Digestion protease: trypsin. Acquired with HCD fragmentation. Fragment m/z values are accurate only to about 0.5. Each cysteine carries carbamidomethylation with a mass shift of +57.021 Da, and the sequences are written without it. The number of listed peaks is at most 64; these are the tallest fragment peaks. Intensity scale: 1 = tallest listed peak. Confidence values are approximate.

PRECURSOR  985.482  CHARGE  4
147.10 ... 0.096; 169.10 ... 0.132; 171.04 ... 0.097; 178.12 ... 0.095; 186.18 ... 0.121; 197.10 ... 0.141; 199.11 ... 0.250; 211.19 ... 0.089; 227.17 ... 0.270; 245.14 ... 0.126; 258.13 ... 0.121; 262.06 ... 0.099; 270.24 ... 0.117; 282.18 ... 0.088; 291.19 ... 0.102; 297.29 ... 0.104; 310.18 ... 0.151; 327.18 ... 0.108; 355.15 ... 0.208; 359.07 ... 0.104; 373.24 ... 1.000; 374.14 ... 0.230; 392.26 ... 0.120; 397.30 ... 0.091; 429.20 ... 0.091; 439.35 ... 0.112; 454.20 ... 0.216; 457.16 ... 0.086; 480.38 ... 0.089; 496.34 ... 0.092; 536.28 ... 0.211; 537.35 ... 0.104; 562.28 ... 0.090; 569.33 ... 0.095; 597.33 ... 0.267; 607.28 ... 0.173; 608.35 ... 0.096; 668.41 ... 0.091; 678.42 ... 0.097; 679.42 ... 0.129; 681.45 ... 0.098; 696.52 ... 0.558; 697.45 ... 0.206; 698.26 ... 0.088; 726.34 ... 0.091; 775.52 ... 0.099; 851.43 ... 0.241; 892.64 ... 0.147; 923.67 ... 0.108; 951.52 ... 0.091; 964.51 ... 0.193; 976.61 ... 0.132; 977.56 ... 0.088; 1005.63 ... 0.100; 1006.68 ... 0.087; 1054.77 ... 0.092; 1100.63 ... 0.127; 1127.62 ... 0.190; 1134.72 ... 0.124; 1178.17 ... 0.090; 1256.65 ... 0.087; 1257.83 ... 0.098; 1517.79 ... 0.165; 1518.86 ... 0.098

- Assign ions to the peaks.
  147.10,y1
373.24,y3
536.28,y4
607.28,y5
851.43,y7
964.51,y8
1127.62,y9
1256.65,y10
1517.79,y12
597.33,b6
696.52,b7
397.30,b8^2+
892.64,b9
1005.63,b10
1134.72,b11
678.42,b7-18
679.42,b7-17
775.52,b8-18
374.14,y3 M+1
697.45,b7 M+1
1518.86,y12 M+1

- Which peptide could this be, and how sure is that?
  KNPSGLVPVLETSQGQLICESAITCEYLDEAYPEK (99%)

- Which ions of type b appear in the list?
  b6, b7, b8, b9, b10 and b11.

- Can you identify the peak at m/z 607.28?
  The peak at m/z 607.28 is the ion y5, which here means the last 5 residues (AYPEK), charge 1+.